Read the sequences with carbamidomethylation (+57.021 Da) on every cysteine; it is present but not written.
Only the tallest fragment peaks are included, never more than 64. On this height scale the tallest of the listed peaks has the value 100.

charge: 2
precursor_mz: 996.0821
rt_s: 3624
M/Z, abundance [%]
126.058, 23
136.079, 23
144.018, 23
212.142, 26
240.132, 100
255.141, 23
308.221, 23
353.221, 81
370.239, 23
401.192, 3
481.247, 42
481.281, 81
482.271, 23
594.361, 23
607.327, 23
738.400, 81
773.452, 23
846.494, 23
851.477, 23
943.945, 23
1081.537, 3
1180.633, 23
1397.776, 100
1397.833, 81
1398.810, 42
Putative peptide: (+26)-VNIQLPGQQTLLITEVAK, probability 40%
Neutral mass: 1990.150 Da
Identified fragments:
m/z 212.142: a2
m/z 240.132: b2
m/z 353.221: b3
m/z 481.281: b4
m/z 594.361: b5
m/z 773.452: y7
m/z 1397.776: y13

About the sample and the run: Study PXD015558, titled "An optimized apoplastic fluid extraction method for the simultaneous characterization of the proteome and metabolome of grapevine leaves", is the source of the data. The sample material stems from Vitis vinifera. Conditions of this sample: material: leaf apoplastic fluid; extract: apoplastic proteins, methanol/ammonium acetate precipitated, in-gel trypsin digest. Proteins were digested with trypsin. Instrument of acquisition: TripleTOF 6600.